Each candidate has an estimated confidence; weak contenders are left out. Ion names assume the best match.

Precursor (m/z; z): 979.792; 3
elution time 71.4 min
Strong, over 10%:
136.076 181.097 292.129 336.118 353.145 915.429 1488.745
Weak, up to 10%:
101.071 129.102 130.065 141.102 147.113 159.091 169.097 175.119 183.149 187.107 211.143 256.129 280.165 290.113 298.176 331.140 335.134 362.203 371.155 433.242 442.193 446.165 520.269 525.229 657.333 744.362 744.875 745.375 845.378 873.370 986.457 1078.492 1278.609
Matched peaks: 147.113 [y1]; 362.203 [y4]; 433.242 [y5]; 520.269 [y6]; 657.333 [y7]; 744.362 [y8]; 915.429 [y10]; 1078.492 [y11]; 1278.609 [y13]; 1488.745 [y15]; 744.875 [y15^2]; 336.118 [b3]; 129.102 [y1-H2O]; 446.165 [b4-H2O]; 141.102 [PA-CO internal]; 169.097 [PA internal]; 183.149 [LP-CO internal]; 211.143 [LP internal]; 256.129 [PAS internal]; 280.165 [PLS-H2O internal]; 292.129 [YQ internal]; 298.176 [PLS internal]; 331.140 [SGW internal]; 335.134 [YGN internal]; 371.155 [PASD internal]; 442.193 [PASDA internal]; 101.071 [immonium Q]; 136.076 [immonium Y]; 159.091 [immonium W]; 745.375 [y15^2 isotope]
Peptide call: GDYQPASDATSGWLPLSLYGNSHSAGSAK [good]
Theoretical neutral mass: 2936.3577 Da | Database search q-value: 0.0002 | Observed mass: 2936.354 Da | Residues the ladder does not order: G1-Y3, Q4-L14, P15-L16, S17-L18, G20-N21, G26-A28

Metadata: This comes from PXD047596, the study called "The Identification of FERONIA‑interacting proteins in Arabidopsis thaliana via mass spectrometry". This one is from Arabidopsis thaliana. Protease for the digest: trypsin. Fragmentation was carried out by HCD, with Q Exactive HF-X as the instrument.